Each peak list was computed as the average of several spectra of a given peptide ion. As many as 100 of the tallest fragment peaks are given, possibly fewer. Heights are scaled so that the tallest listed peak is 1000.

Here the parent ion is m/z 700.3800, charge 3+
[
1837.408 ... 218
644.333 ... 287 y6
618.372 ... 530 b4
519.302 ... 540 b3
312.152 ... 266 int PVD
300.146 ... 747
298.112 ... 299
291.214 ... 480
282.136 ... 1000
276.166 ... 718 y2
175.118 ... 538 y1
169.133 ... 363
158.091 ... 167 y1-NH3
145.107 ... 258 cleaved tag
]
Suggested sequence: (+144.10)-IFNVLGEPVDNLGPVDTR [0.90]
Modifications: an iTRAQ 4-plex tag on the N-terminus
Elemental formula: C91[13C]3H151N24[15N]O29
Calculated mass: 2098.1181 Da
Intensity explained: 52%
Protein: ATP synthase subunit beta, chloroplastic (atpB, P19366)
Residues: 110-127
Species: Arabidopsis thaliana
Residues the ladder does not order: I1-N3, L5-L12, G13-D16

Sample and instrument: Organism of origin: Arabidopsis thaliana. Fragmentation technique: HCD.